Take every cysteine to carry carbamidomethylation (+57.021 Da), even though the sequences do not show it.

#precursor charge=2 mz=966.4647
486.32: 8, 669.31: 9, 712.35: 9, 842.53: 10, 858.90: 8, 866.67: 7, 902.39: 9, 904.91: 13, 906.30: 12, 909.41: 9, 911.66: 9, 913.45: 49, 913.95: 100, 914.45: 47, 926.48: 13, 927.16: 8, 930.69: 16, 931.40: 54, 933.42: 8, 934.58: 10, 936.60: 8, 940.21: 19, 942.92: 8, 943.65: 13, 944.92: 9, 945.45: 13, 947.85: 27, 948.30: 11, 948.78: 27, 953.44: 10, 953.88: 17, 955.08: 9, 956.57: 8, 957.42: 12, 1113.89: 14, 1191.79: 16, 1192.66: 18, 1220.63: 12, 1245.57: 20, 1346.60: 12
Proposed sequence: ADLSGAATPDSSFPEPEIK 90%
Mods: none
Elemental formula: C84H130N20O32
Calculated mass: 1930.9160 Da
Precursor error: -0.6 ppm
Matched intensity: 20%
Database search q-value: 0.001
Measured neutral mass: 1930.915 Da
Order taken from the database: D2-A7, P9-F13, P14-E15, P16-K19
Annotation: 486.32 [y4]; 712.35 [y6]; 1245.57 [y11]; 1346.60 [y12]; 931.40 [y18^2+]; 1220.63 [b13]; 669.31 [b8-18]; 957.42 [precursor-18^2+]

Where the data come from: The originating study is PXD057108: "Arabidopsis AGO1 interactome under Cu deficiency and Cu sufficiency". The sample was obtained from Arabidopsis thaliana. Recorded for this sample: strain: Col-0; material: seedlings; time: 12 days growth; extract: Strep-Tactin affinity purification of TST-AGO1 complexes. The digesting enzyme was trypsin. Measured on Orbitrap Fusion (CID). The fragment scans are low resolution (about ±0.5 m/z).